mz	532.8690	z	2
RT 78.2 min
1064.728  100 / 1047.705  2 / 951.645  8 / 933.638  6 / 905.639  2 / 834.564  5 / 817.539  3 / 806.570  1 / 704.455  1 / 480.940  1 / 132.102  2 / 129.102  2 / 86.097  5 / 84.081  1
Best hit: RVRPLVLVI [0.90]
Mass error: +0.4 ppm | Intensity explained: 90% | Protein: Poly(A) RNA polymerase GLD2 (TENT2, Q6PIY7) | Residues whose order the peaks leave open: R1-L7
Annotated peaks:
1064.728  100 precursor / 1047.705  2 ? / 951.645  8 ? / 933.638  6 b8 / 905.639  2 a8 / 834.564  5 b7 / 817.539  3 b7-17 / 806.570  1 a7 / 704.455  1 b6-17 / 480.940  1 ? / 132.102  2 y1 / 129.102  2 ? / 86.097  5 immonium L/I / 84.081  1 ?

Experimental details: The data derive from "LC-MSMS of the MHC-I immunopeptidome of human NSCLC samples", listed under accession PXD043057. The sample material stems from Homo sapiens. The sample: material: lung tumor tissue; clinical group: non-small cell lung carcinoma; extract: MHC class I immunoprecipitation (W6/32), eluted peptides. Protease digestion: not performed. The instrument used was orbitrap.